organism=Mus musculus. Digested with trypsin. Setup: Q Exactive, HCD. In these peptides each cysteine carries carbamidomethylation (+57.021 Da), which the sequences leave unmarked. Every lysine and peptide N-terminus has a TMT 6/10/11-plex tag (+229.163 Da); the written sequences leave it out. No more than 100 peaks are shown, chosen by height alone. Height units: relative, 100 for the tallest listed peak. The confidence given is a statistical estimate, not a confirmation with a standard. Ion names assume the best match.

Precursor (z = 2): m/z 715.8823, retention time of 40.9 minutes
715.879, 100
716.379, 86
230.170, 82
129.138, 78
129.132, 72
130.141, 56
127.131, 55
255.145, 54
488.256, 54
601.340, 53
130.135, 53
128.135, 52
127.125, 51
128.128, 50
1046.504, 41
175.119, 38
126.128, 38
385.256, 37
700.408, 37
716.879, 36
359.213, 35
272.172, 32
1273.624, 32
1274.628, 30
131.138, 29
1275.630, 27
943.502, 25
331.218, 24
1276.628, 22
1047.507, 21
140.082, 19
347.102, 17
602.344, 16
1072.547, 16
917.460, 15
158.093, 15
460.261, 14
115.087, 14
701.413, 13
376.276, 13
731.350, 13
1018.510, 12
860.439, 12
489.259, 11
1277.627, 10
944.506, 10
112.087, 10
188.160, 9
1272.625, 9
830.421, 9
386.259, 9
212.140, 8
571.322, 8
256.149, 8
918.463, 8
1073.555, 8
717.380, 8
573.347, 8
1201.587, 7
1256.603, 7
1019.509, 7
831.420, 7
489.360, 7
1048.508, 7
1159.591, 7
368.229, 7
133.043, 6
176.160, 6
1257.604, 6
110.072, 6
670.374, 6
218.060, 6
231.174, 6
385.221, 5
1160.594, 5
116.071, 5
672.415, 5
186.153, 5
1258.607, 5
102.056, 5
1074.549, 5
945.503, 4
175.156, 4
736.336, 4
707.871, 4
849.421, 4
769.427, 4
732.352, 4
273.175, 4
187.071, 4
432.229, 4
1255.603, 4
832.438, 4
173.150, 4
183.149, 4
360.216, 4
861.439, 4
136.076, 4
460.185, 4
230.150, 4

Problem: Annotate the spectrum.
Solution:
175.119 → y1 +R
272.172 → y2 +P
385.256 → y3 +L
571.322 → y5 +GE
731.350 → y6 +C
830.421 → y7 +V
943.502 → y8 +L
1072.547 → y9 +E
359.213 → b1 +E
488.256 → b2 +E
601.340 → b3 +L
700.408 → b4 +V
860.439 → b5 +C
917.460 → b6 +G
1046.504 → b7 +E
1159.591 → b8 +L
158.093 → y1-NH3
255.145 → y2-NH3
368.229 → y3-NH3
331.218 → a1
460.261 → a2
573.347 → a3
672.415 → a4
832.438 → a5
1018.510 → a7
715.879 → prec^2+
187.071 → GE internal
218.060 → CG internal
347.102 → CGE internal
460.185 → CGEL internal
102.056 → immonium E
112.087 → immonium R-NH3
133.043 → immonium C(cam)
230.170 → whole tag
126.128 → reporter ion
127.125 → reporter ion
127.131 → reporter ion
128.128 → reporter ion
128.135 → reporter ion
129.132 → reporter ion
129.138 → reporter ion
130.135 → reporter ion
130.141 → reporter ion
131.138 → reporter ion
231.174 → whole tag iso1
256.149 → y2-NH3 iso1
273.175 → y2 iso1
360.216 → b1 iso1
386.259 → y3 iso1
489.259 → b2 iso1
602.344 → b3 iso1
701.413 → b4 iso1
716.379 → prec^2+ iso1
716.879 → prec^2+ iso2
717.380 → prec^2+ iso3
732.352 → y6 iso1
831.420 → y7 iso1
861.439 → b5 iso1
918.463 → b6 iso1
944.506 → y8 iso1
945.503 → y8 iso2
1019.509 → a7 iso1
1047.507 → b7 iso1
1048.508 → b7 iso2
1073.555 → y9 iso1
1074.549 → y9 iso2
1160.594 → b8 iso1

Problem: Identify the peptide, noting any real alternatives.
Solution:
1) EELVCGELPR - 0.99

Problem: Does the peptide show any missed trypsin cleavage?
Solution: None.

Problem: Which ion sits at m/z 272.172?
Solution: The peak at m/z 272.172 belongs to y2, i.e. the last 2 residues (PR), charge 1+.

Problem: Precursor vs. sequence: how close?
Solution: The error is +4.4 ppm, given a calculated m/z of 715.8792.